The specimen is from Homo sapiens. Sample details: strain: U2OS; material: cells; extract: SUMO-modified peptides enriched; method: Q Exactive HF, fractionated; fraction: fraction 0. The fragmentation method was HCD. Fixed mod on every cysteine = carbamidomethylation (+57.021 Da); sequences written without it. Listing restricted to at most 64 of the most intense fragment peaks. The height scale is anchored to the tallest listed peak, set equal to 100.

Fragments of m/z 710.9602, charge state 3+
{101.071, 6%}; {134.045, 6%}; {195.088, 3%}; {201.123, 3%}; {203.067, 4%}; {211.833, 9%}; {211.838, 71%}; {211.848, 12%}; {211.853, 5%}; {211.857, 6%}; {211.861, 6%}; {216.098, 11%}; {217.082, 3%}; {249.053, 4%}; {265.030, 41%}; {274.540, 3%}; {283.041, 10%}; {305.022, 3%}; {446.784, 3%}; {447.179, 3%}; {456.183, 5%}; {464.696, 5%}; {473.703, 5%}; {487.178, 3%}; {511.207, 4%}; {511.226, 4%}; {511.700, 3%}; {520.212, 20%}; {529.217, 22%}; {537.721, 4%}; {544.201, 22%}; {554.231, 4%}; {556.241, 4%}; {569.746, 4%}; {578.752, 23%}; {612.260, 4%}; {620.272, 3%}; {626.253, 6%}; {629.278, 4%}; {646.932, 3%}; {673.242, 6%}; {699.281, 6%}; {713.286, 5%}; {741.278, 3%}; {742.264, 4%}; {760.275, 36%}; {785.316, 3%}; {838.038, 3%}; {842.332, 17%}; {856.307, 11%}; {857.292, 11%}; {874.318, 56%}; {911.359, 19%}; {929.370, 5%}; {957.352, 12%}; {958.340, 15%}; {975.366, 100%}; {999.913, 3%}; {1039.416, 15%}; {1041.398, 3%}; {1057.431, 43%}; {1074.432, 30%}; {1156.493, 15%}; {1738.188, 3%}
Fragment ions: {"134.045": "y1+ +D", "487.178": "y4+ +HSE", "544.201": "y5+ +G", "673.242": "y6+ +E", "760.275": "y7+ +S", "874.318": "y8+ +N", "975.366": "y9+ +T", "1074.432": "y10+ +V", "537.721": "y10++", "203.067": "b2+ +DS", "554.231": "b5+ +GHR[+0.9840]", "785.316": "b8+ +GSS", "842.332": "b9+ +G", "929.370": "b10+ +S", "1057.431": "b11+ +Q", "529.217": "b11++", "1156.493": "b12+ +V", "578.752": "b12++", "629.278": "b13++ +T", "742.264": "y7-H2O+", "856.307": "y8-H2O+", "857.292": "y8-NH3+", "957.352": "y9-H2O+", "958.340": "y9-NH3+", "999.913": "y20-NH3++", "911.359": "b10-H2O+", "456.183": "b10-H2O++", "1039.416": "b11-H2O+", "520.212": "b11-H2O++", "569.746": "b12-H2O++", "620.272": "b13-H2O++", "195.088": "internal GH", "201.123": "internal VT", "216.098": "internal SQ", "217.082": "internal SE", "101.071": "immonium Q"}
Match: DSGHR[+0.9840]GSSGSQVTNSEGHSED
Probability correct: 99%
Precursor error: +5.0 ppm
Explained intensity: 70%
Bond coverage: 13 of 20
From protein: Filaggrin (FLG, P20930)
Location: 1384-1404
Taxon: Homo sapiens
Measured neutral mass: 2129.859 Da
Order not fixed by the main ion series: D1-S2, G3-R5, G6-S8, H18-E20